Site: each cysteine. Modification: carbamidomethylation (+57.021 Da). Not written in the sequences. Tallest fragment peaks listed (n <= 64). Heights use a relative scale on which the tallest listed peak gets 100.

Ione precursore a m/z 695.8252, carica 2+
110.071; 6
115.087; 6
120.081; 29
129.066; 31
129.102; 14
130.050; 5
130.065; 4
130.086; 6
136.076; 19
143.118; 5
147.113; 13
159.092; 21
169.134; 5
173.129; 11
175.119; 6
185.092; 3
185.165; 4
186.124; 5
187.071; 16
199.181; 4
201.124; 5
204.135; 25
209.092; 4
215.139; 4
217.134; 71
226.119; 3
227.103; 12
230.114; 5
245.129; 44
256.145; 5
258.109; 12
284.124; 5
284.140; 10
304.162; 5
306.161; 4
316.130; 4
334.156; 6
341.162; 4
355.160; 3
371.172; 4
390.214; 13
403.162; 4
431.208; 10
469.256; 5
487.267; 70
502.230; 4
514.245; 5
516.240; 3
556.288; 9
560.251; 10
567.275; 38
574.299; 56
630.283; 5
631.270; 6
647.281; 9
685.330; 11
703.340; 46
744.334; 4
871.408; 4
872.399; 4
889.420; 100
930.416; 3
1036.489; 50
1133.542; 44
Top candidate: AGEPFWESPWGK
Confidence: 99%
Mods: none
Intensity explained: 88%
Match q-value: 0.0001
Protein: Cysteine--tRNA ligase (cysS, A0A857DGE8)
Location: 189-200
Measured neutral mass: 1389.636 Da
Residues the ladder does not order: A1-G2
Marked peaks: y1 = 147.113 | y2 = 204.135 | y3 = 390.214 | y4 = 487.267 | y5 = 574.299 | y6 = 703.340 | y7 = 889.420 | y8 = 1036.489 | y9 = 1133.542 | y9++ = 567.275 | b2 = 129.066 | b3 = 258.109 | b4 = 355.160 | b5 = 502.230 | y1-H2O = 129.102 | y1-NH3 = 130.086 | y2-H2O = 186.124 | y4-H2O = 469.256 | y5-H2O = 556.288 | y6-H2O = 685.330 | y7-H2O = 871.408 | y7-NH3 = 872.399 | a3 = 230.114 | int. SP = 185.092 | int. GE = 187.071 | int. EP-H2O = 209.092 | int. PF-CO = 217.134 | int. EP = 227.103 | int. PF = 245.129 | int. PW-CO = 256.145 | int. GEP = 284.124 | int. PW = 284.140 | int. FW-CO = 306.161 | int. WE = 316.130 | int. FW = 334.156 | int. PWG = 341.162 | int. SPW = 371.172 | int. WES = 403.162 | int. PFW = 431.208 | int. EPFW = 560.251 | int. PFWES = 647.281 | int. PFWESP = 744.334 | immonium F = 120.081 | immonium W = 159.092

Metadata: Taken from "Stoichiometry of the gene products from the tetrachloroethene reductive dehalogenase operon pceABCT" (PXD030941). organism=Dehalobacter restrictus. Cleaved with trypsin. Acquired on Orbitrap Exploris 480 with HCD.